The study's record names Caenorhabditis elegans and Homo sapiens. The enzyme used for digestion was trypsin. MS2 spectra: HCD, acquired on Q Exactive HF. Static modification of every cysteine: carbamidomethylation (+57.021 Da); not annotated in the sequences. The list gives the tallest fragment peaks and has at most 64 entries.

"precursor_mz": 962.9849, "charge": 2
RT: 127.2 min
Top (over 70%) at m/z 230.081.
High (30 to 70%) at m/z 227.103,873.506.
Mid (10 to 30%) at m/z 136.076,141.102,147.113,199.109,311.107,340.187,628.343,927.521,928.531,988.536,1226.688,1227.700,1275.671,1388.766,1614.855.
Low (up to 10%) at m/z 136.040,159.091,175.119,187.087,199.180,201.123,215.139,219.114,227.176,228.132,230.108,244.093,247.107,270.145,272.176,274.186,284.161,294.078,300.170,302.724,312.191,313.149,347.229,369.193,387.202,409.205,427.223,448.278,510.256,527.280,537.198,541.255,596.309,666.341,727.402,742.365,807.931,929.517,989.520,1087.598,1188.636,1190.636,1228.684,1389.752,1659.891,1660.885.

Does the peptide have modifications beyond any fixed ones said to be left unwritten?
Yes. The peptide carries the following: oxidation on M2.

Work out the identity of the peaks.
* 873.506 = y8
* 340.187 = internal PEI
* 1275.671 = y12
* 136.076 = imm(Y)
* 311.107 = b2
* 988.536 = y9
* 1614.855 = y15
* 1388.766 = y13
* 147.113 = y1
* 1188.636 = y11
* 448.278 = y4
* 1087.598 = y10
* 537.198 = b4
* 347.229 = y3
* 807.931 = y15++
* 247.107 = b2-CH4SO
* 313.149 = internal PSQ
* 527.280 = internal PSQLT

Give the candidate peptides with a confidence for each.
YM(ox)PEISTVDPSQLTSIK - 99%

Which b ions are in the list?
b2 and b4.

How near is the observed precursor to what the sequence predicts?
theoretical_mz=962.9822; error=+2.8 ppm.

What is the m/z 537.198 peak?
The annotation at m/z 537.198 is b4, which stands for the first 4 residues (YMPE), charge 1+.